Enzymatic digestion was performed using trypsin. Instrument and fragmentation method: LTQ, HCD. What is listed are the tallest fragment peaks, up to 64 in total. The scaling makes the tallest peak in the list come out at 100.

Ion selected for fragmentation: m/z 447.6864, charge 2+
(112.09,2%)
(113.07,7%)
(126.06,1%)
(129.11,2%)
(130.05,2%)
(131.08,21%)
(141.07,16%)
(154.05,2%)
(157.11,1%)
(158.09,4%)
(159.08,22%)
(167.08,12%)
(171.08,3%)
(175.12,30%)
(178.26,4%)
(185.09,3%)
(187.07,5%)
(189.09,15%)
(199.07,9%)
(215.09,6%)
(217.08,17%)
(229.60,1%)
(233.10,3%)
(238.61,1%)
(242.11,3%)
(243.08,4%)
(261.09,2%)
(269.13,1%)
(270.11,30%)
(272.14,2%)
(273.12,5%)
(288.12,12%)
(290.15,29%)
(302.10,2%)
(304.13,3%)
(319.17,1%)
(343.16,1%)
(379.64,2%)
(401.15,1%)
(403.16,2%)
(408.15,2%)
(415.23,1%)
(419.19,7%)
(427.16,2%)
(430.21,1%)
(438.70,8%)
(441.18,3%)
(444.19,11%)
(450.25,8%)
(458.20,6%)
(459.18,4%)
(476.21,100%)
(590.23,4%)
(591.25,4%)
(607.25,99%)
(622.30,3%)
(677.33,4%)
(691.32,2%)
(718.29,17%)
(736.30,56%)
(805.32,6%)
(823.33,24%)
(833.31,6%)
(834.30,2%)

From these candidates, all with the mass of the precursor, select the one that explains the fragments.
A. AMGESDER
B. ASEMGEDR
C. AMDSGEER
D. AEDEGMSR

Candidate B. b and y ion matches: 3 for A, 11 for B, 2 for C and 2 for D.

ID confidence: 0.99
Fragment matches:
immonium R-NH3: 112.09
a2: 131.08
b2-H2O: 141.07
y1-H2O: 157.11
y1-NH3: 158.09
b2: 159.08
y1: 175.12
internal GE: 187.07
internal SE-CO: 189.09
internal SE-H2O: 199.07
internal SE: 217.08
y4-H2O^2+: 229.60
internal EM-CO: 233.10
y4^2+: 238.61
internal EM-H2O: 243.08
internal EM: 261.09
b3-H2O: 270.11
y2-H2O: 272.14
y2-NH3: 273.12
b3: 288.12
y2: 290.15
internal GED: 302.10
y5^2+: 304.13
b4-H2O: 401.15
y7-H2O^2+: 403.16
y3: 419.19
y4-H2O: 458.20
y4-NH3: 459.18
y4: 476.21
y5-NH3: 590.23
y5: 607.25
y6-H2O: 718.29
y6: 736.30
y7-H2O: 805.32
y7: 823.33
Looks chimeric with: RDGDFQR [z=2] - b4 444.19, y3 450.25, b5 591.25, y5 622.30